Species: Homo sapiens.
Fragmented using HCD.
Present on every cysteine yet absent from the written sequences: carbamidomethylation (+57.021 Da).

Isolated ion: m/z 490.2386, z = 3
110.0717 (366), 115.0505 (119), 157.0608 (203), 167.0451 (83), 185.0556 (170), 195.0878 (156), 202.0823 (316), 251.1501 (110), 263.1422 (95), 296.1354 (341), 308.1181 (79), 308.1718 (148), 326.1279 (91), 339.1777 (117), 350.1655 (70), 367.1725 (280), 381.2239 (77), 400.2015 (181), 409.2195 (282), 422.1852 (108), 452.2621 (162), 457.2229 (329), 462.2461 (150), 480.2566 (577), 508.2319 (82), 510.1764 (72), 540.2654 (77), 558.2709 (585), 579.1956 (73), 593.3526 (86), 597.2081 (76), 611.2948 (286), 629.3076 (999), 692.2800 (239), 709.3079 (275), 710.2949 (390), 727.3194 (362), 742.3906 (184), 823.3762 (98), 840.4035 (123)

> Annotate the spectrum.
263.1422,y2
400.2015,y3
457.2229,y4
558.2709,y5
629.3076,y6
742.3906,y7
202.0823,b2
727.3194,b7
840.4035,b8
540.2654,y5-H2O
611.2948,y6-H2O
185.0556,b2-NH3
510.1764,b5-NH3
597.2081,b6-NH3
709.3079,b7-H2O
710.2949,b7-NH3
823.3762,b8-NH3
195.0878,int(GH)
251.1501,int(HL)
296.1354,int(TGH)
308.1718,int(GHL)
326.1279,int(GMH)
367.1725,int(ATGH)
409.2195,int(TGHL)
110.0717,imm H

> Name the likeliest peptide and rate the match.
SNGMHSLIATGHLM
Probability correct: 99%
Other contenders: none found

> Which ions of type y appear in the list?
y2, y3, y4, y5, y6 and y7.

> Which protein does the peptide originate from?
Pre-rRNA-processing protein TSR1 homolog (TSR1, Q2NL82), residues 672 to 685.

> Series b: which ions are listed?
b2, b7 and b8.